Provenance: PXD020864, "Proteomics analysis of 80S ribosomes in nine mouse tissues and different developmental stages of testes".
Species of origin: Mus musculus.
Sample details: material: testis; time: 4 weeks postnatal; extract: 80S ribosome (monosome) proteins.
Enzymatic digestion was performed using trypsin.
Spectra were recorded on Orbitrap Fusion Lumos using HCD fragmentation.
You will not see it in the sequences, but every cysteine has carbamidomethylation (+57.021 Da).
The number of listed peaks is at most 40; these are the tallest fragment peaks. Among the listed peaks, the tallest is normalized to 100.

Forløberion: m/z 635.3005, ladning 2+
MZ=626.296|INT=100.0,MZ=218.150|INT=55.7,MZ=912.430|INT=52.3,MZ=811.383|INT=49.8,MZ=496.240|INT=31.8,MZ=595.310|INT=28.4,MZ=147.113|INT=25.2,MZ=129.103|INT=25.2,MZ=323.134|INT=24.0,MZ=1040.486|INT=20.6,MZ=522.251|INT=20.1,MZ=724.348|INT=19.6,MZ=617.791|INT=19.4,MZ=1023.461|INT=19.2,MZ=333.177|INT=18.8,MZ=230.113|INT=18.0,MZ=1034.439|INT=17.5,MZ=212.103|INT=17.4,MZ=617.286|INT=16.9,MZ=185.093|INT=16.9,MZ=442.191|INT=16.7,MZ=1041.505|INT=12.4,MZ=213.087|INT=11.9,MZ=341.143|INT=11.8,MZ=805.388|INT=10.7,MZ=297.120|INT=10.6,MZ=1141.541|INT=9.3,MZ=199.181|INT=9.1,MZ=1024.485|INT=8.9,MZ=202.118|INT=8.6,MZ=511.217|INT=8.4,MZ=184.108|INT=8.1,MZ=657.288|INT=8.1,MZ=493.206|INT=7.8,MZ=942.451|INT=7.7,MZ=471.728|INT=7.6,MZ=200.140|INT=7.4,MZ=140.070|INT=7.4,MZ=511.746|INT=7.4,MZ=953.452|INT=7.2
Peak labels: y1 +K 147.113, y2 +A 218.150, y3 +D 333.177, y4 +Y 496.240, y5 +V 595.310, y6 +E 724.348, y7 +S 811.383, y8 +T 912.430, y9 +Q 1040.486, y10 +T 1141.541, b2 +QT 230.113, y1-H2O 129.103, y2-H2O 200.140, y9-NH3 1023.461, y9-H2O^2 511.746, b2-H2O 212.103, b2-NH3 213.087, b3-NH3 341.143, b4-NH3 442.191, b6-H2O 657.288, b9-H2O 1034.439, a2 202.118, p-H2O^2 626.296
Top hit: QTQTSEVYDAK (confident, 99%)
PTMs: none; Precursor mass error: -1.6 ppm; Share of listed intensity explained: 74%; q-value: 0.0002; Taxon: Mus musculus; Precursor neutral mass: 1268.586 Da; Order not fixed by the main ion series: none